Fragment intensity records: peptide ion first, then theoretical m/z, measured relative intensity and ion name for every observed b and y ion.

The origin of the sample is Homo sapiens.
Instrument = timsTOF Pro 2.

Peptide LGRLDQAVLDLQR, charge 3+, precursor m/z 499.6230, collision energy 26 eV
278.166   58% "b(5)++"
303.178   17% "y(2)"
377.714   28% "b(7)++"
416.262   69% "y(3)"
440.298   13% "b(4)"
531.289   100% "y(4)"
555.325   12% "b(5)"
644.373   37% "y(5)"
663.878   24% "y(11)++"
683.383   24% "b(6)"
692.389   25% "y(12)++"
743.441   27% "y(6)"
754.421   30% "b(7)"
814.478   26% "y(7)"
853.489   39% "b(8)"
966.573   15% "b(9)"

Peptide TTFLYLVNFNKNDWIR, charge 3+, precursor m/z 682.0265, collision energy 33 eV
416.227   53% "y(6)++"
463.255   49% "b(4)"
473.249   85% "y(7)++"
474.282   57% "y(3)"
603.804   40% "y(9)++"
626.318   11% "b(5)"
653.339   32% "y(10)++"
703.352   25% "y(5)"
709.881   40% "y(11)++"
739.403   66% "b(6)"
791.412   100% "y(12)++"
831.447   61% "y(6)"
847.954   67% "y(13)++"
921.489   57% "y(14)++"
945.490   11% "y(7)"
1092.558   11% "y(8)"
1206.601   23% "y(9)"
1305.670   67% "y(10)"

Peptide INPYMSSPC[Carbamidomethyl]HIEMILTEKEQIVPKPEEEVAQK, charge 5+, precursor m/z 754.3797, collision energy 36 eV
228.134   100% "b(2)"
346.208   56% "y(3)"
445.277   42% "y(4)"
465.232   37% "y(8)++"
529.280   12% "y(9)++"
574.320   14% "y(5)"
577.806   31% "y(10)++"
837.378   26% "b(14)++"
929.457   30% "y(8)"
941.002   26% "y(16)++"
944.444   13% "b(16)++"
1057.552   14% "y(9)"
1154.605   36% "y(10)"
1234.651   13% "y(21)++"
1366.758   12% "y(12)"

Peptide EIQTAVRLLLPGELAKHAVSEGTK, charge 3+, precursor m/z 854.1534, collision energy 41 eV
305.182   34% "y(3)"
371.193   47% "b(3)"
399.727   38% "b(7)++"
414.714   35% "y(8)++"
434.225   30% "y(4)"
456.269   17% "b(8)++"
478.762   32% "y(9)++"
512.811   46% "b(9)++"
521.257   24% "y(5)"
570.822   35% "y(11)++"
620.325   32% "y(6)"
691.362   14% "y(7)"
712.381   100% "y(14)++"
828.421   50% "y(8)"
911.531   19% "b(8)"
935.549   19% "b(17)++"
956.516   29% "y(9)"
960.057   28% "y(18)++"
971.068   9% "b(18)++"
1009.591   42% "y(19)++"
1024.615   17% "b(9)"
1027.553   50% "y(10)"
1064.118   14% "b(20)++"
1095.634   18% "y(21)++"
1128.639   18% "b(21)++"
1137.699   32% "b(10)"
1140.637   15% "y(11)"
1157.150   19% "b(22)++"
1159.663   9% "y(22)++"
1207.674   26% "b(23)++"
1326.701   17% "y(13)"
1420.816   8% "b(13)"
1423.754   7% "y(14)"
1533.900   30% "b(14)"
1536.838   24% "y(15)"

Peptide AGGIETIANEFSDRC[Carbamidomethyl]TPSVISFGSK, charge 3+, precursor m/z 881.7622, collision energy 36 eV
428.214   15% "b(5)"
844.409   16% "y(15)++"
908.930   27% "y(16)++"
965.952   100% "y(17)++"
1001.470   12% "y(18)++"
1058.012   54% "y(19)++"
1108.536   98% "y(20)++"
1173.057   45% "y(21)++"
1182.582   12% "y(11)"